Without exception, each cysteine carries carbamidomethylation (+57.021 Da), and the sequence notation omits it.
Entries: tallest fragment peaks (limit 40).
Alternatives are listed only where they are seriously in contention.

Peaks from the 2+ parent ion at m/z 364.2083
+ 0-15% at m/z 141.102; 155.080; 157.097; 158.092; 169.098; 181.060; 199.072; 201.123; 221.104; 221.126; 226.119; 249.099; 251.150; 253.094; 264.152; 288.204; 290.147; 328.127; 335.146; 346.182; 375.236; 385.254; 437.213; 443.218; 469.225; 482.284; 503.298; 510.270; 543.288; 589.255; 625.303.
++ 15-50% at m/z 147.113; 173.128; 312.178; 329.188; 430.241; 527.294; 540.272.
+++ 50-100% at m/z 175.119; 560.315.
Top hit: VTPPASR 0.75
Observed mass: 726.402 Da
Peak assignments: y1 at 175.119; y5 at 527.294; y4 at 430.241; a2 at 173.128; y1-NH3 at 158.092; y5-NH3 at 510.270; internal-PA-CO at 141.102; b2 at 201.123; y5(2+) at 264.152; internal-PA at 169.098

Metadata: Sample species: Rattus norvegicus. Sample conditions: strain: Sprague-Dawley; material: liver; treatment: none (standard diet alone); dose: 0 mg/kg body weight; medium: standard diet; time: 12 weeks. Digestion was done with trypsin. Run on Q Exactive, fragmented with HCD.